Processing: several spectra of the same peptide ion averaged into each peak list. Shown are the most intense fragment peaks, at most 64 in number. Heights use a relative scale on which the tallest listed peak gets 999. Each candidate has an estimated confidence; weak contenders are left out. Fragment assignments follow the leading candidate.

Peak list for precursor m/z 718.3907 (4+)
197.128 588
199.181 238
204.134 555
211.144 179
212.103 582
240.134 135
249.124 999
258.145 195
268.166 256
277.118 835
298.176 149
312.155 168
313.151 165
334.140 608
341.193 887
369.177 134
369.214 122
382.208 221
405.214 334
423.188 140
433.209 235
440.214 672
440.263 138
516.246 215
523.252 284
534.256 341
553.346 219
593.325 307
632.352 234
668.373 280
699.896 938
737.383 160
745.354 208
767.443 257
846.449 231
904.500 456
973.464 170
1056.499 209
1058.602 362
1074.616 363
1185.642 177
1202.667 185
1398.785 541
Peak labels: {"y2": 204.134, "y3": 341.193, "y4": 440.263, "y5": 553.346, "y6": 668.373, "y7": 767.443, "y8": 904.500, "y11": 1202.667, "y13": 1398.785, "y13^2": 699.896, "b2": 277.118, "b3": 334.140, "b4": 433.209, "b5": 534.256, "b7": 745.354, "b9": 973.464, "y11-NH3": 1185.642, "y11-NH3^2": 593.325, "b5-H2O": 516.246, "b10-H2O": 1056.499, "a2": 249.124, "a4": 405.214, "internal PV": 197.128, "internal LP": 211.144, "internal PN": 212.103, "internal GVT-H2O": 240.134, "internal GVT": 258.145, "internal VTP": 298.176, "internal TPN": 313.151, "internal PVQG": 382.208, "internal PNLD": 440.214, "internal PVQGLH": 632.352}
What it could be:
* FEGVTPNLDTITALPVQGLHVDLVHGK, 0.99
Modified residues: none
Explained intensity: 83%
Species: Escherichia coli
Order not fixed by the main ion series: F1-E2, P6-N7, L8-D9, T10-L14, P15-V16, Q17-L19, G26-K27

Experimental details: The analysed material came from Escherichia coli. Spectra were acquired by HCD fragmentation.